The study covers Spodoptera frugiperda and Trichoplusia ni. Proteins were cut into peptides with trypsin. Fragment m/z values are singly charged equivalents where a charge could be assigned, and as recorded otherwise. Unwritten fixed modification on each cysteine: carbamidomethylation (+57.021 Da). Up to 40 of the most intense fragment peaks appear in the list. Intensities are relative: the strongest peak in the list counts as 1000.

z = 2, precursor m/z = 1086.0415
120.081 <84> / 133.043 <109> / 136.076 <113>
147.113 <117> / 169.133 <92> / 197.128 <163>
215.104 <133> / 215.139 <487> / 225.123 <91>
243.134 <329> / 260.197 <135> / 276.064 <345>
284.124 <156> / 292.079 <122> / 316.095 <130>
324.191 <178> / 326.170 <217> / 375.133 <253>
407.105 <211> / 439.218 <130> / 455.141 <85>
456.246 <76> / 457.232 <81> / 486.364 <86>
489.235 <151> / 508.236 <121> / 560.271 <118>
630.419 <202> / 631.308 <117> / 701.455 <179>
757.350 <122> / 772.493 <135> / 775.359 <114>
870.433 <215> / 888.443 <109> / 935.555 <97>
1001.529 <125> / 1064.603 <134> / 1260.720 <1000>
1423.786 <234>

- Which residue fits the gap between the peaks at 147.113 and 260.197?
  The interval measures 113.084 and matches leucine or isoleucine (L/I), residue mass 113.084.

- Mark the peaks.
  147.113 y1; 260.197 y2; 486.364 y4; 630.419 y6; 701.455 y7; 772.493 y8; 935.555 y9; 1064.603 y10; 1260.720 y12; 1423.786 y13; 243.134 b2; 457.232 b4; 225.123 b2-H2O; 324.191 b3-H2O; 439.218 b4-H2O; 215.139 a2; 169.133 int. PV-CO; 197.128 int. PV; 215.104 int. VD; 276.064 int. DC; 292.079 int. CM; 326.170 int. PVE; 375.133 int. VDC; 407.105 int. DCM; 455.141 int. CMY; 489.235 int. YPVE; 560.271 int. PVEYA; 631.308 int. PVEYAA; 133.043 immonium C(cam); 136.076 immonium Y

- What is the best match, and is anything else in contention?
  EIVDCMYPVEYAAGSLIIK 99%